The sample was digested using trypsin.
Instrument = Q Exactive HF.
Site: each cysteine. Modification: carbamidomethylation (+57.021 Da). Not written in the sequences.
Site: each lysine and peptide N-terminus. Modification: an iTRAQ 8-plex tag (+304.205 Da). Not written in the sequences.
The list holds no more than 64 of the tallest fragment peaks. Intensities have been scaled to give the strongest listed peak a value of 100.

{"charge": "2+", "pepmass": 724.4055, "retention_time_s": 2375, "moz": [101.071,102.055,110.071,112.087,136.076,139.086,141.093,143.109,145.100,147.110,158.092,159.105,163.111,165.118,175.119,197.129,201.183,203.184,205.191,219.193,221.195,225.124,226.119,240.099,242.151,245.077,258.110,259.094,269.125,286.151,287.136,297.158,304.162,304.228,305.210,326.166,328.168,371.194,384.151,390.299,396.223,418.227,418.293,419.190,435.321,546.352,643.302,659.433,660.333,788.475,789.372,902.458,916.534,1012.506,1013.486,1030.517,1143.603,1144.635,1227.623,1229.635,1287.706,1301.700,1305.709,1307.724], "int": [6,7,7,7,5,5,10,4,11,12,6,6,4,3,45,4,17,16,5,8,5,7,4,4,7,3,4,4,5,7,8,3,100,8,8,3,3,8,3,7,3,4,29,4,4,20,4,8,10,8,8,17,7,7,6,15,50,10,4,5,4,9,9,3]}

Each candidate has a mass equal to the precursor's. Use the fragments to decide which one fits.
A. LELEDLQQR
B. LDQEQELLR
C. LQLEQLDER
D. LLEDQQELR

Best fit: C
The b and y ion matches total 3 for A, 3 for B, 13 for C and 3 for D.

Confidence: 99%
Assignments: y2 304.162, y1 175.119, b1 418.293, b2 546.352, y7 902.458, y8 1030.517, b7 1144.635, y5 660.333, b4 788.475, y2-17 287.136, b3 659.433, internal QLE 371.194, whole tag 305.210, y6 789.372, imm. R-17 112.087, a1 390.299, imm. E 102.055, y2-18 286.151, internal QL 242.151, y8-18 1012.506, b5 916.534, y8-17 1013.486, y1-17 158.092, imm. Q 101.071, y3 419.190, internal EQ-18 240.099, y5-17 643.302, internal EQ 258.110, internal DE 245.077